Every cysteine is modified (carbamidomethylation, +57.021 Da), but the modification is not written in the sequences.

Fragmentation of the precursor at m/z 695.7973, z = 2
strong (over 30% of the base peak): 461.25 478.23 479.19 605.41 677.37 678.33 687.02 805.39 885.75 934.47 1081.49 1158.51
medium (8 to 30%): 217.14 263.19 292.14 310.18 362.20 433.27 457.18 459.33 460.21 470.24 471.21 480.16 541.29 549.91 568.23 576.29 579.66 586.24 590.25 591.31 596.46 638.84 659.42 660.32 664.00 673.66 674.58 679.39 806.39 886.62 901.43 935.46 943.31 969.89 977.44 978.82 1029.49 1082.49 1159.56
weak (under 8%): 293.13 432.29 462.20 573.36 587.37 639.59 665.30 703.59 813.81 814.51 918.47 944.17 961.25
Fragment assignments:
* 605.41 = b(10)²⁺
* 934.47 = b(8)
* 805.39 = b(7)
* 687.02 = precursor-H2O²⁺
* 1081.49 = b(9)
* 1158.51 = y(9)
* 457.18 = y(3)
* 935.46 = b(8) isotope
* 586.24 = y(4)
* 901.43 = y(7)
* 1029.49 = y(8)
* 568.23 = y(4)-H2O
* 310.18 = y(2)
* 541.29 = b(9)²⁺
* 292.14 = y(2)-H2O
* 1082.49 = b(9) isotope
* 806.39 = b(7) isotope
* 362.20 = b(3)
* 1159.56 = y(9) isotope
* 587.37 = y(4) isotope
* 814.51 = y(6)
Candidates, best first:
#1 TMEKSDLEM[Oxidation]QY - 99%
Mods: oxidation on M9; Elemental formula: C57H91N13O23S2; Calculated mass: 1389.5792 Da; Error: +0.6 ppm; Intensity explained: 37%; Backbone bonds with an ion: 8 of 10; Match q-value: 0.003; From protein: Keratin, type I cytoskeletal 9 (KRT9, P35527); Location: 268-278; Residues whose order the peaks leave open: T1-M2, D6-L7

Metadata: Species sampled: Homo sapiens. Sample details: method: Orbitrap Fusion Lumos, chymotrypsin digest, CID. The sample was digested using chymotrypsin. MS2 fragmentation method: CID. Fragment m/z values are accurate only to about 0.5.